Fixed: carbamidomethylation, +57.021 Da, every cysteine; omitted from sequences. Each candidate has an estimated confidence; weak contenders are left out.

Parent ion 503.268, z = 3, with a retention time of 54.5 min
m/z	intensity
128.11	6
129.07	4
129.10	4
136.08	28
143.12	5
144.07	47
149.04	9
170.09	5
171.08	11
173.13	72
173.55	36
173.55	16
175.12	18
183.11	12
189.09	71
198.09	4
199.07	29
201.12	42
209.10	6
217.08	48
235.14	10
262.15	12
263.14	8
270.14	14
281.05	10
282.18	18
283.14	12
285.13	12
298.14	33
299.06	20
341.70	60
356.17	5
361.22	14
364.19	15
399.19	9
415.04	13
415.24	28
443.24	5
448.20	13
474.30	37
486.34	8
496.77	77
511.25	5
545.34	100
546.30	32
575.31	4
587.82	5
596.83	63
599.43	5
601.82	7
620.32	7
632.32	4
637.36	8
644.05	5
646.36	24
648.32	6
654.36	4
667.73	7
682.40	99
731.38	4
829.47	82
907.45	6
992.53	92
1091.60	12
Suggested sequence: DTVTVYFHAIVSR
Certainty: firm
Mods: none | Cleavages seen: 11 of 12 | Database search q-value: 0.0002 | Protein: E3 ubiquitin-protein ligase RNF213 (Rnf213, E9Q555) | Organism: Mus musculus
Ions assigned:
128.11	6	unknown
129.07	4	unknown
129.10	4	unknown
136.08	28	Y immonium
143.12	5	unknown
144.07	47	unknown
149.04	9	unknown
170.09	5	unknown
171.08	11	unknown
173.13	72	int. TV-CO
173.55	36	unknown
173.55	16	unknown
175.12	18	y1+
183.11	12	int. TV-H2O
189.09	71	a2+
198.09	4	unknown
199.07	29	b2-H2O+
201.12	42	int. TV
209.10	6	int. HA
217.08	48	b2+
235.14	10	int. VY-CO
262.15	12	y2+
263.14	8	int. VY
270.14	14	unknown
281.05	10	unknown
282.18	18	unknown
283.14	12	unknown
285.13	12	int. FH
298.14	33	b3-H2O+
299.06	20	unknown
341.70	60	y6++
356.17	5	int. FHA
361.22	14	y3+
364.19	15	int. TVY
399.19	9	b4-H2O+
415.04	13	unknown
415.24	28	y7++
443.24	5	unknown
448.20	13	int. YFH
474.30	37	y4+
486.34	8	unknown
496.77	77	y8++
511.25	5	int. TVYF
545.34	100	y5+
546.30	32	y9++
575.31	4	unknown
587.82	5	y10-H2O++
596.83	63	y10++
599.43	5	unknown
601.82	7	unknown
620.32	7	unknown
632.32	4	unknown
637.36	8	y11-H2O++
644.05	5	unknown
646.36	24	y11++
648.32	6	unknown
654.36	4	unknown
667.73	7	unknown
682.40	99	y6+
731.38	4	unknown
829.47	82	y7+
907.45	6	unknown
992.53	92	y8+
1091.60	12	y9+

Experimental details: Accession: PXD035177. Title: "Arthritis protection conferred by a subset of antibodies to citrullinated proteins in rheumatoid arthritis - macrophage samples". organism=Mus musculus. Sample conditions: material: macrophage protein extract; treatment: LPS stimulation overnight; dose: 500 ng/ml LPS; extract: immunoprecipitation with biotinylated monoclonal antibody. Proteins were digested with trypsin. Fragmentation was carried out by HCD, with Orbitrap Fusion Lumos as the instrument.